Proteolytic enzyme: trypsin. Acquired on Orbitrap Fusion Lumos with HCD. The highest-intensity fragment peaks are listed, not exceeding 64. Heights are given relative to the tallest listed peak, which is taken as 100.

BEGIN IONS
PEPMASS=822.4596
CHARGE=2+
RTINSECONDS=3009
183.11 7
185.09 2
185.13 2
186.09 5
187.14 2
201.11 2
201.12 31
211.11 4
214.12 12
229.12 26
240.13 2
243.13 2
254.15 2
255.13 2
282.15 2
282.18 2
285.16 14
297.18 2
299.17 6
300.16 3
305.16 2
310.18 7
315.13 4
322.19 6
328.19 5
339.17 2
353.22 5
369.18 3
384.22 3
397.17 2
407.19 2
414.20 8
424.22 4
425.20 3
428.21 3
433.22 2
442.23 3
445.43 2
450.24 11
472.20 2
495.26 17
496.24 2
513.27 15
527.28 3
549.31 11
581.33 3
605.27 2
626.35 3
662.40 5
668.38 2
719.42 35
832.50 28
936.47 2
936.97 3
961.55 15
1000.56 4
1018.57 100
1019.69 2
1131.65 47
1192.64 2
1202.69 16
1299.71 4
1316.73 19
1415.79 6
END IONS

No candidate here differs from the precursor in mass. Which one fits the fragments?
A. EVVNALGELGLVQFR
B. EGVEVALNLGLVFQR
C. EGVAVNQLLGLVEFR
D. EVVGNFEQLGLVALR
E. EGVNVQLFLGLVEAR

Candidate A, EVVNALGELGLVQFR. Matched b and y ions: 17 for A, 5 for B, 1 for C, 4 for D and 1 for E.

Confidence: secure, 99%
What each peak is: 322.19 -> y2 +FR | 450.24 -> y3 +Q | 549.31 -> y4 +V | 662.40 -> y5 +L | 719.42 -> y6 +G | 832.50 -> y7 +L | 961.55 -> y8 +E | 1018.57 -> y9 +G | 1131.65 -> y10 +L | 1202.69 -> y11 +A | 1316.73 -> y12 +N | 1415.79 -> y13 +V | 229.12 -> b2 +EV | 328.19 -> b3 +V | 442.23 -> b4 +N | 513.27 -> b5 +A | 626.35 -> b6 +L | 305.16 -> y2-NH3 | 433.22 -> y3-NH3 | 1000.56 -> y9-H2O | 1299.71 -> y12-NH3 | 211.11 -> b2-H2O | 310.18 -> b3-H2O | 424.22 -> b4-H2O | 425.20 -> b4-NH3 | 495.26 -> b5-H2O | 496.24 -> b5-NH3 | 201.12 -> a2 | 185.13 -> internal AL | 186.09 -> internal NA | 214.12 -> internal VN | 243.13 -> internal EL | 282.15 -> internal LGE-H2O | 285.16 -> internal VNA | 299.17 -> internal NAL | 300.16 -> internal LGE | 384.22 -> internal VVNA